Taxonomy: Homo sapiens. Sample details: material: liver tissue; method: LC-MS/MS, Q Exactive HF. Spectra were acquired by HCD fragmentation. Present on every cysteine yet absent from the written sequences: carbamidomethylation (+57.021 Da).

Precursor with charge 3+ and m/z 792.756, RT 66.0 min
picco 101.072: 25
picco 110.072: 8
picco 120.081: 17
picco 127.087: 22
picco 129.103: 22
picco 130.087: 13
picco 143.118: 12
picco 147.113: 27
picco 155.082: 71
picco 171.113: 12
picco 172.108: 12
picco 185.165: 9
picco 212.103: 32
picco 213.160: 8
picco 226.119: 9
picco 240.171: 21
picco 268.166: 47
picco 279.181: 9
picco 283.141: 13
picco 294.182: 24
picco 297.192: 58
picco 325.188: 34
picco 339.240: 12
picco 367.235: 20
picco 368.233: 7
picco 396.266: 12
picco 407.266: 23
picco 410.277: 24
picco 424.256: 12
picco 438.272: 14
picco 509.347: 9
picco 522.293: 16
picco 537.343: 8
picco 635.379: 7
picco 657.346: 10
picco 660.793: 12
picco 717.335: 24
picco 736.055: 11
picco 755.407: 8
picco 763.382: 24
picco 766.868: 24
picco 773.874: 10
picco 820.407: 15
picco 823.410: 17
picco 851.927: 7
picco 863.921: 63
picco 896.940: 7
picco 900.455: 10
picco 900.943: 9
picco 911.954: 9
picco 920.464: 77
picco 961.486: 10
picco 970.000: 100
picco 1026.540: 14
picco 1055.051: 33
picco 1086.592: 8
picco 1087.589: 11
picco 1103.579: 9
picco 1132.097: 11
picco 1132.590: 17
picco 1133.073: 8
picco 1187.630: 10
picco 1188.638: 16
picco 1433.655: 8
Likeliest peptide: IGPGIVLSNPDRPCHQIDLFK (99%)
Chemical formula: C106H170N30O30S
Explained intensity: 79%
Taxon: Homo sapiens
Precursor neutral mass: 2375.246 Da
Residues whose order the peaks leave open: P10-D11, R12-Q16
Assignments: 147.113 (y1), 294.182 (y2), 407.266 (y3), 522.293 (y4), 635.379 (y5), 657.346 (y10++), 763.382 (y12++), 820.407 (y13++), 863.921 (y14++), 920.464 (y15++), 970.000 (y16++), 1026.540 (y17++), 1055.051 (y18++), 1103.579 (y19++), 736.055 (y19+++), 1132.097 (y20++), 171.113 (b2), 268.166 (b3), 325.188 (b4), 438.272 (b5), 537.343 (b6), 129.103 (y1-H2O), 130.087 (y1-NH3), 911.954 (y15-NH3++), 961.486 (y16-NH3++), 143.118 (a2), 240.171 (a3), 297.192 (a4), 410.277 (a5), 509.347 (a6), 1188.638 (precursor++), 127.087 (int. GP-CO), 155.082 (int. GP), 185.165 (int. IV-CO), 212.103 (int. NP), 213.160 (int. IV), 367.235 (int. PGIV), 101.072 (immonium Q), 110.072 (immonium H), 120.081 (immonium F), 1132.590 (y20++ M+1)